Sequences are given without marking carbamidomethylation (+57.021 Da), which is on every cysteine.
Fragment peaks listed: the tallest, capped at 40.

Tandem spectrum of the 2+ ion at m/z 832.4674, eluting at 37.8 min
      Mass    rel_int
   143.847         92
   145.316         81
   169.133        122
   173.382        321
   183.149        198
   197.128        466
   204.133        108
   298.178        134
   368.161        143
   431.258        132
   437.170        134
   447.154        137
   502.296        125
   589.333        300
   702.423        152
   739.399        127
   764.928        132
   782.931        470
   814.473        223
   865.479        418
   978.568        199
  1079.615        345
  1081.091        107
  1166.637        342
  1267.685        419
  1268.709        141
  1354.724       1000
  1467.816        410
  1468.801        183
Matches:
  VPISTSTLYLSANLGK, confident, 99%
Chemical formula: C75H126N18O24
Calculated monoisotopic mass: 1662.9192 Da
Bond coverage: 13 of 15
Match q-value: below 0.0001
Protein match: PBP domain-containing protein (FEAC_05050, A0A0D8FYS0)
Precursor neutral mass: 1662.920 Da
Fragment annotation: 169.133 [a2]; 197.128 [b2]; 204.133 [y2]; 298.178 [internal-PIS]; 431.258 [y4]; 502.296 [y5]; 589.333 [y6]; 702.423 [y7]; 782.931 [y15(2+)]; 865.479 [y8]; 978.568 [y9]; 1079.615 [y10]; 1166.637 [y11]; 1267.685 [y12]; 1354.724 [y13]; 1467.816 [y14]

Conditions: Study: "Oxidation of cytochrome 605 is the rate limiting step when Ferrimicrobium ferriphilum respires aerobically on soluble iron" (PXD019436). Taxonomy: Ferrimicrobium acidiphilum DSM 19497. The sample: strain: DSM 19497; material: cells. Proteins were subjected to digestion with trypsin. Peptides were fragmented with HCD and the spectra were recorded on Orbitrap Fusion.